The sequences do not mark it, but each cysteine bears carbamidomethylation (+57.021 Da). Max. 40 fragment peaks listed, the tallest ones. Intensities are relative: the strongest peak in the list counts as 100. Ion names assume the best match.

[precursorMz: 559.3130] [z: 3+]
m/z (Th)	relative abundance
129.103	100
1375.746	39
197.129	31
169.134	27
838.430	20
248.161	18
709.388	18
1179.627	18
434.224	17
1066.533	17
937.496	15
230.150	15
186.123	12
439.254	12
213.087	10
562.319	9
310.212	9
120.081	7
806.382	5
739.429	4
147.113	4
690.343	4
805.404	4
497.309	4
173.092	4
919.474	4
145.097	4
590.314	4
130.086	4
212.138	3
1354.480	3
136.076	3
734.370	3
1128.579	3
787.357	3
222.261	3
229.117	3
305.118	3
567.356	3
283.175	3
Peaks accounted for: 147.113 -> y1, 248.161 -> y2, 434.224 -> y4, 562.319 -> y5, 709.388 -> y6, 838.430 -> y7, 937.496 -> y8, 1066.533 -> y9, 1179.627 -> y10, 590.314 -> y10(2+), 1375.746 -> y12, 173.092 -> b2, 497.309 -> b5, 739.429 -> b7, 129.103 -> y1-H2O, 130.086 -> y1-NH3, 230.150 -> y2-H2O, 283.175 -> b3-H2O, 145.097 -> a2, 169.134 -> int. PV-CO, 186.123 -> int. KG, 197.129 -> int. PV, 229.117 -> int. EV, 310.212 -> int. PVI, 439.254 -> int. PVIE, 120.081 -> immonium F
Candidate: ATKPVIEVEFKGETK
Estimated probability: 99%
Molecular formula: C76H126N18O24; Cleavages seen: 11 of 14; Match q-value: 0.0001; From protein: Hsp70-like protein (BJF96_g302, A0A2J8E5I6); Species: Verticillium dahliae

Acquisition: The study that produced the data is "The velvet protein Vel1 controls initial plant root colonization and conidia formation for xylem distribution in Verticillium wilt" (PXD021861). Sample: Verticillium dahliae JR2. The sample: strain: JR2; material: mycelium; medium: potato dextrose medium; time: 72 h growth; extract: GFP-Trap affinity pull-down. Proteolysis: trypsin. Run on Q Exactive HF. Where isotope peaks gave a fragment's charge, it was converted to its singly charged m/z.